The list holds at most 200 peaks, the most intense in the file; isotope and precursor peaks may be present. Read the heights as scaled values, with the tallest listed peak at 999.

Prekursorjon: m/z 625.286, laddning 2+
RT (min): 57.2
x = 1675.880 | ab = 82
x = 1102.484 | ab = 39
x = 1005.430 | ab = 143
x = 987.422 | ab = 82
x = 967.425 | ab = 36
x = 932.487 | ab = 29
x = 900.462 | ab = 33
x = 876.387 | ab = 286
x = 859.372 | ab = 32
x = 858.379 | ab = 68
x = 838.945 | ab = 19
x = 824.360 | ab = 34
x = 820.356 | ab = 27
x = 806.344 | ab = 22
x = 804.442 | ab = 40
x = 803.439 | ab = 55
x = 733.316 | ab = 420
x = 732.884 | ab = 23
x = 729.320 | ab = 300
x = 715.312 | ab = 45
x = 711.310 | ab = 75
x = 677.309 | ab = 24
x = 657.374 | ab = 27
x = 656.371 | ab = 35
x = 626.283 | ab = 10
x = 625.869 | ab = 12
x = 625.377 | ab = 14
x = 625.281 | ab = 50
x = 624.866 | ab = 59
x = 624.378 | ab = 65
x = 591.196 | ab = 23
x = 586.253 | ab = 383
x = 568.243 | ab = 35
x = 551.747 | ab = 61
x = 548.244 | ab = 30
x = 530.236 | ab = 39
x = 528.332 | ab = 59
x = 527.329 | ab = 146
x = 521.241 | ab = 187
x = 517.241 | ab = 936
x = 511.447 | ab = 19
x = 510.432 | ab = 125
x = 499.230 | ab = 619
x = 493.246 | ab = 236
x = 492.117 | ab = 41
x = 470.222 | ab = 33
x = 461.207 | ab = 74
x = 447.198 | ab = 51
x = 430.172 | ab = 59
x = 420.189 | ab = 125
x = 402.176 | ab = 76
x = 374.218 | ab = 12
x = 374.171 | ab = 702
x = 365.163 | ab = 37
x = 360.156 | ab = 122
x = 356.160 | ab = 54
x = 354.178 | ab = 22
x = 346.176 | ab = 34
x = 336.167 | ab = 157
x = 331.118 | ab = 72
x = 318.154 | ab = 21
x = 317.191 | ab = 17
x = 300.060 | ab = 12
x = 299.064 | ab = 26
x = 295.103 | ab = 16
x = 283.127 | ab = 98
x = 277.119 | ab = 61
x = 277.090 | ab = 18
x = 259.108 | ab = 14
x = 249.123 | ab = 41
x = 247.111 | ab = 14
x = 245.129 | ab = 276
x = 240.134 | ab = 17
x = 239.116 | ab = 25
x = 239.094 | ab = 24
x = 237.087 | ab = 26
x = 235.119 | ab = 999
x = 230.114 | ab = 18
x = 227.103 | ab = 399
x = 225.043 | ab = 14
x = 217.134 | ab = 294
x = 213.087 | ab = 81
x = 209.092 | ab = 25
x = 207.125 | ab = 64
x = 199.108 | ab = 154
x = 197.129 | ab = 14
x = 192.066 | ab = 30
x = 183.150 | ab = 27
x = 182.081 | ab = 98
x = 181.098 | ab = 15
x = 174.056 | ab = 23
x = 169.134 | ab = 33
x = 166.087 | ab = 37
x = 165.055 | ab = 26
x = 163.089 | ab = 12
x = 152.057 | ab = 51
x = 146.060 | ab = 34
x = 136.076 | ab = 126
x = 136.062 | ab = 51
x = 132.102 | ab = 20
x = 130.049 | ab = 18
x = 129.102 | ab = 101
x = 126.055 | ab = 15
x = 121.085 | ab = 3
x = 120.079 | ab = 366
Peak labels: 182.081 y1; 283.127 y2; 420.189 y3; 517.241 y4; 729.320 y6; 365.163 y6^2; 876.387 y7; 1005.430 y8; 1102.484 y9; 551.747 y9^2; 245.129 b2; 374.171 b3; 521.241 b4; 733.316 b6; 967.425 b8; 402.176 y3-18; 499.230 y4-18; 711.310 y6-18; 858.379 y7-18; 987.422 y8-18; 356.160 b3-18; 715.312 b6-18; 217.134 a2; 346.176 a3; 493.246 a4; 625.281 precursor^2; 199.108 int(PE-28); 207.125 int(PH-28); 209.092 int(PE-18); 213.087 int(PD); 227.103 int(PE); 235.119 int(PH); 239.116 int(HT); 249.123 int(EF-28); 259.108 int(EF-18); 277.119 int(EF); 318.154 int(PHT-18); 336.167 int(PHT); 360.156 int(FPD); 447.198 int(PDPH); 548.244 int(PDPHT); 586.253 int(PEFPD); 120.079 Imm-F; 136.076 Imm-Y
Sequence: FPEFPDPHTY 99%
Calculated mass: 1248.5451 Da
Intensity explained: 80%
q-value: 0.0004
Observed mass: 1248.557 Da
Order taken from the database: P5-D6

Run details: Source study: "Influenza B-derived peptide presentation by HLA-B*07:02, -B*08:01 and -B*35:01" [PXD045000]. The sample comes from Homo sapiens. Was there a digestion step? No, the peptides were measured without protease treatment. MS/MS acquired on Q Exactive.